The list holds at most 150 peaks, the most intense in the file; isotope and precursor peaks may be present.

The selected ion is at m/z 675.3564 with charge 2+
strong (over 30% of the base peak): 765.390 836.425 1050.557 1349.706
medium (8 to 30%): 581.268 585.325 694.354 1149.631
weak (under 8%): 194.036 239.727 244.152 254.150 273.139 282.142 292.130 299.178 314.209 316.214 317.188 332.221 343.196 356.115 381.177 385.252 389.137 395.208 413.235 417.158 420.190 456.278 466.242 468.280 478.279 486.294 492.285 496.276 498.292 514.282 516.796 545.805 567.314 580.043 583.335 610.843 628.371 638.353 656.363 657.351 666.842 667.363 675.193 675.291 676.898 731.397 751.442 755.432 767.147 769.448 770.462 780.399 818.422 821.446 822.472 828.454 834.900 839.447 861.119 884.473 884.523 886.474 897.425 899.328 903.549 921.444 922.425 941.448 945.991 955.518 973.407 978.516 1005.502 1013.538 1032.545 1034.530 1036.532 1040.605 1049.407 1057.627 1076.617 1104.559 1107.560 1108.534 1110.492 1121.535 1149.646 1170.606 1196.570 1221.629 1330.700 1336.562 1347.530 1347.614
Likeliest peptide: EAVK[hydroxyisobutyryl]AAIDAGYR, probability 90%
Molecular formula: C59H96N16O20 | Calculated mass: 1348.6987 Da | Share of listed intensity explained: 82% | Bonds covered: 9 of 11 | Precursor neutral mass: 1348.698 Da
Ion assignments:
ion	m/z
b3-H2O	282.142
internal AGY	292.130
internal VK[hydroxyisobutyryl]	314.209
y3	395.208
y4	466.242
a4	486.294
b4-H2O	496.276
b4	514.282
b5-H2O	567.314
y5	581.268
b5	585.325
y11++	610.843
a6	628.371
b6-H2O	638.353
b6	656.363
precursor-NH3++	666.842
y6	694.354
b7-H2O	751.442
y7	765.390
b7	769.448
y8-H2O	818.422
y8	836.425
b8	884.473
b9	955.518
y9-H2O	1032.545
y9	1050.557
y10	1149.631
precursor	1349.706

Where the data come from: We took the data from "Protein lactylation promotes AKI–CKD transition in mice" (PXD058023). The specimen is from Mus musculus. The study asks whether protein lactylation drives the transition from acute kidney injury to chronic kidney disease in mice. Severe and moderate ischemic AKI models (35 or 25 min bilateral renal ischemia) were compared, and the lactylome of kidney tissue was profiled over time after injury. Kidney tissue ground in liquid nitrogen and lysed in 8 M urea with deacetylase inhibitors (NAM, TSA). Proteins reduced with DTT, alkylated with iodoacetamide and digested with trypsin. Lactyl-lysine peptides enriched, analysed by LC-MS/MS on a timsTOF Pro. Recorded for this sample: material: kidney. Enzyme: trypsin. Acquisition instrument: timsTOF Pro. Where isotope peaks gave a fragment's charge, it was converted to its singly charged m/z.